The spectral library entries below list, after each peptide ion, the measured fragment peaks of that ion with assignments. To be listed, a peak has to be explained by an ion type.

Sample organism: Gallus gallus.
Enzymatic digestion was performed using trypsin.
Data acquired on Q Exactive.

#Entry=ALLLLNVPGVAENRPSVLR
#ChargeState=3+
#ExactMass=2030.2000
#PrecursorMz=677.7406
647.865,100 y_12^2+
810.963,90 y_15^2+
754.422,90 y_14^2+
867.511,54 y_16^2+
185.130,41 b_2
298.212,37 b_3
924.054,32 y_17^2+
697.399,26 y_13^2+
175.119,15 y_1
639.352,12 y_12-NH3^2+
411.296,10 b_4
1277.697,9 y_12-NH3
187.106,8 internal SV
228.133,8 internal LN
745.909,7 y_14-NH3^2+
571.359,6 y_5
421.253,6 y_7^2+
214.120,6 internal NV
1294.713,5 y_12
383.303,5 a_4
802.448,4 y_15-NH3^2+
155.080,4 internal PG
102.055,3 Imm-E
127.087,2 internal PG-CO
171.112,2 internal VA
Match confidence: 99%

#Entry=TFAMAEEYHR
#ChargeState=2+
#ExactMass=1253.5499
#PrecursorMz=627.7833
221.128,100 a_2
1006.440,65 y_8
804.364,41 y_6
935.403,36 y_7
120.082,34 Imm-F
110.072,32 Imm-H
320.161,27 b_3
136.076,26 Imm-Y
733.328,20 y_5
604.278,17 y_4
475.243,10 y_3
102.053,9 Imm-E
104.053,6 Imm-M
112.087,3 Imm-R-NH3
295.151,3 y_2-NH3
Match confidence: 99%

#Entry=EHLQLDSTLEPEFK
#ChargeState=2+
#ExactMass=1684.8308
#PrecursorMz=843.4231
267.109,100 b_2
520.279,90 y_4
249.099,65 b_2-H2O
380.194,48 b_3
294.181,41 y_2
120.081,37 Imm-F
129.102,33 y_1-H2O
110.072,29 Imm-H
1065.504,28 y_9
147.113,26 y_1
1178.588,23 y_10
362.181,21 b_3-H2O
1419.715,21 y_12
1306.645,20 y_11
490.243,19 b_4-H2O
1289.612,14 y_11-NH3
508.254,14 b_4
102.055,13 a_1
242.148,11 internal LQ
950.481,11 y_8
1037.512,11 b_9
374.172,10 internal PEF
649.319,9 y_5
718.344,8 b_6-H2O
762.402,8 y_6
276.168,7 y_2-H2O
502.266,5 y_4-H2O
229.118,4 internal LD
239.113,4 a_2
Match confidence: 99%

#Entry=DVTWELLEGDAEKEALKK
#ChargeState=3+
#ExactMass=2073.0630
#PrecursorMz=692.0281
187.107,100 a_2
786.927,40 y_14^2+
722.406,33 y_13^2+
159.094,33 Imm-W
1217.639,28 y_11
665.865,24 y_12^2+
1088.593,24 y_10
930.495,23 y_16^2+
879.966,19 y_15^2+
609.323,18 y_11^2+
417.177,16 internal TWE
102.056,15 Imm-E
777.924,15 y_14-H2O^2+
147.113,15 y_1
1330.715,14 y_12
275.207,9 y_2
544.802,9 y_10^2+
916.552,8 y_8
600.317,8 y_11-H2O^2+
429.213,8 internal WEL
716.470,6 y_6
459.330,5 y_4
530.259,5 internal TWEL
388.291,3 y_3
Match confidence: 99%

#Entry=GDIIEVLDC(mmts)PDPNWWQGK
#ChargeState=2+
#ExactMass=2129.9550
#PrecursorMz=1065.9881
915.449,100 y_7
286.140,52 b_3
1127.519,42 y_9
1391.539,33 y_11
1504.618,32 y_12
528.269,30 b_5
627.331,28 b_6
518.279,27 y_4
1276.514,24 y_10
129.102,21 y_1-H2O
159.092,15 Imm-W
399.224,14 b_4
147.113,13 y_1
356.219,11 internal IIE
342.201,11 internal DII
258.144,8 a_3
315.169,8 y_3-NH3
371.229,7 a_4
Match confidence: 99%